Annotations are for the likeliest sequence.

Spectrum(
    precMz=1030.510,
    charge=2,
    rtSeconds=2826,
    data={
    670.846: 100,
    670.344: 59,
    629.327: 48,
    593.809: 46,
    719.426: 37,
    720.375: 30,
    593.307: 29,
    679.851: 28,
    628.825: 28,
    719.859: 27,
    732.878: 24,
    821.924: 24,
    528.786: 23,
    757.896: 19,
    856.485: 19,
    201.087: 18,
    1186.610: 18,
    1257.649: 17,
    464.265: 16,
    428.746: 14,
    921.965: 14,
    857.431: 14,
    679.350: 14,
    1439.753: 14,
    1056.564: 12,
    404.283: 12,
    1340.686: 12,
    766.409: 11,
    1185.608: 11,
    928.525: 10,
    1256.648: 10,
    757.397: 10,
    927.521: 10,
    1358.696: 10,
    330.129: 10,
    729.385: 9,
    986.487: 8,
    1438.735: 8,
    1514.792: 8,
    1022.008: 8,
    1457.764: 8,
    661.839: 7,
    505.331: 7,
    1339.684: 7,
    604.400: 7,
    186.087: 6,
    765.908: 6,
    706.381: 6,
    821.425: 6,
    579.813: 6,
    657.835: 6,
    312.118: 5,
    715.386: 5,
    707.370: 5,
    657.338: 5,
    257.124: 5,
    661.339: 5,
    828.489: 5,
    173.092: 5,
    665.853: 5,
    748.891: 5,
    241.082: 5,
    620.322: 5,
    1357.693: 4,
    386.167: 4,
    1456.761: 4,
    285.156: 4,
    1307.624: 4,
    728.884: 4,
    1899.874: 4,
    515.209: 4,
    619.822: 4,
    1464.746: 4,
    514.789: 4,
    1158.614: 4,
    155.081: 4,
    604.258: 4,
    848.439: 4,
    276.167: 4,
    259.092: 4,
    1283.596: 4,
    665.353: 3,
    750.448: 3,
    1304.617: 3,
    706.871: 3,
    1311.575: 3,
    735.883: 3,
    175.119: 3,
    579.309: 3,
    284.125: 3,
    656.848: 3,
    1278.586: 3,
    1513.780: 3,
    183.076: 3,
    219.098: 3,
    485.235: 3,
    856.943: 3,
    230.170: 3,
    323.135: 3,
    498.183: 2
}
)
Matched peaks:
201.087 y2-18
219.098 y2
257.124 GQA internal
285.156 VGQ internal
330.129 y3-18
386.167 GQAE internal
404.283 b1
505.331 b2
593.307 b8^2
604.258 y6
604.400 b3
619.822 b9-18^2
620.322 b9-18^2 isotope
628.825 b9^2
670.344 b10-18^2
679.350 b10^2
719.426 b4
728.884 b11^2
757.397 b12^2
821.425 b13^2
828.489 a5
856.485 b5
856.943 b14^2
927.521 b6
928.525 b6 isotope
1056.564 b7
1185.608 b8
1256.648 b9
1339.684 b10-18
1357.693 b10
1456.761 b11
1513.780 b12
What it could be:
1) [TMTpro]-VTVDHAEEATVGQAEEA (prob. 0.99)
Modified residues: a TMTpro tag on the N-terminus
Molecular formula: C80[13C]7H139N21[15N]2O34
Matched intensity: 33%
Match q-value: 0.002
Source protein: A-kinase anchor protein 5 (Akap5, D3YVF0)
Protein's organism: Mus musculus
Measured neutral mass: 2059.005 Da
Cleavage: one end was not made by the enzyme
Residues the ladder does not order: E16-A17

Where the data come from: Biological source: Mus musculus. Experimental condition: extract: streptavidin-enriched biotinylated proteins; fraction: fraction 1. Enzymatic digestion was performed using trypsin. Fragmentation was carried out by HCD.